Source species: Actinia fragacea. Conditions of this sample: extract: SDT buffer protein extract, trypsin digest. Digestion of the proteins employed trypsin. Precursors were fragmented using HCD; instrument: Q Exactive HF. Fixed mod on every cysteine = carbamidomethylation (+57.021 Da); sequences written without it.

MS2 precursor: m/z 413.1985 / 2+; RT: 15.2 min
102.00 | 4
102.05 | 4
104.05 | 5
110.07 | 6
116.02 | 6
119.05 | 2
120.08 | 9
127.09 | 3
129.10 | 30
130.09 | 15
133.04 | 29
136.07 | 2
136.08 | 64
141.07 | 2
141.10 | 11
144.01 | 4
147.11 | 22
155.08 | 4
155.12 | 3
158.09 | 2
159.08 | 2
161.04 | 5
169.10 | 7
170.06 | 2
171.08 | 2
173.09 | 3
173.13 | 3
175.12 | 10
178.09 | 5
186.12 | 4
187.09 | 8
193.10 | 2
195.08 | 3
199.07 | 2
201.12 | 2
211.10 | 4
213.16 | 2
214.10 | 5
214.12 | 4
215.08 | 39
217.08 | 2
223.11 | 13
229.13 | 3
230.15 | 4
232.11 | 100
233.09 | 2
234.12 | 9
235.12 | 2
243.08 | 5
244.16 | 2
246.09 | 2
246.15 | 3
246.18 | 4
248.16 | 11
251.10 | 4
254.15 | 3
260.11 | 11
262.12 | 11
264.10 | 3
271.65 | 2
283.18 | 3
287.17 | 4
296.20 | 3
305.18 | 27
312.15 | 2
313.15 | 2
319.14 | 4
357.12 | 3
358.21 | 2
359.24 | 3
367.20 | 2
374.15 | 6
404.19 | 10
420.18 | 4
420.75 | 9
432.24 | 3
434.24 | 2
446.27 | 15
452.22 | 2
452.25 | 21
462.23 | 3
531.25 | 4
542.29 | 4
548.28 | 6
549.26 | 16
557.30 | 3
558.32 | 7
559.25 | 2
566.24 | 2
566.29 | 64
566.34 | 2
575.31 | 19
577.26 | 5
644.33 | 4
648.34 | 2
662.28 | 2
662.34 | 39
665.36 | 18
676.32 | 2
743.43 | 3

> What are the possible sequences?
* CVNFGTK [almost certain, 99%]

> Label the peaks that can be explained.
120.08,F immonium
129.10,y1-H2O
130.09,y1-NH3
133.04,a1
141.07,internal-GT-H2O
147.11,y1
159.08,internal-GT
186.12,internal-VN-CO
214.12,internal-VN
230.15,y2-H2O
232.11,a2
234.12,internal-NF-CO
248.16,y2
260.11,b2
262.12,internal-NF
287.17,y3-H2O
305.18,y3
319.14,internal-NFG
357.12,b3-NH3
374.15,b3
404.19,parent-H2O 2+
420.18,internal-NFGT
434.24,y4-H2O
452.25,y4
548.28,y5-H2O
549.26,y5-NH3
566.29,y5
648.34,y6-NH3
665.36,y6

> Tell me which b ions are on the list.
b2 and b3.

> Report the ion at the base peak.
The ion a2 gives the peak at m/z 232.11; it corresponds to the first 2 residues (CV), charge 1+, minus CO.

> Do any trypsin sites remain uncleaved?
There are none.